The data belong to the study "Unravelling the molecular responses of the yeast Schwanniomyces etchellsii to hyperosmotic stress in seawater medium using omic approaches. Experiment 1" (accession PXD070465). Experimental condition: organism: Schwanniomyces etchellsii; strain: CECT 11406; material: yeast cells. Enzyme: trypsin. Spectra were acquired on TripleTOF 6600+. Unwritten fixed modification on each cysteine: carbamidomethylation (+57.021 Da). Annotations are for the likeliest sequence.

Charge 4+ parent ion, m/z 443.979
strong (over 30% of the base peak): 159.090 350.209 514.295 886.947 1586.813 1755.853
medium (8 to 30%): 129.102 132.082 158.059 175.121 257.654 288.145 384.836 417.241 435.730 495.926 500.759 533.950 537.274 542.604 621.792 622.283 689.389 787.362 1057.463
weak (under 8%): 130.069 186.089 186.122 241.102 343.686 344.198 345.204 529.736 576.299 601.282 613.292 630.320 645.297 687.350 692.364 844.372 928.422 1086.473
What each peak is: 159.090 (imm W) | 175.121 (y1) | 186.122 (int GK) | 257.654 (y4^2+) | 343.686 (y12^4+) | 350.209 (y6^2+) | 417.241 (y3) | 495.926 (y13^3+) | 500.759 (y9^2+) | 514.295 (y4) | 621.792 (b11-NH3^2+) | 645.297 (b5) | 886.947 (prec^2+) | 1057.463 (b9-NH3) | 1586.813 (y14)
Best match: WTNKDKDADGKPLER (confidence 99%)
PTMs: none
Molecular formula: C76H121N23O26
Matched intensity: 62%
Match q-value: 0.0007
Observed mass: 1771.887 Da
Order taken from the database: K4-D5, D7-D9, G10-K11, L13-E14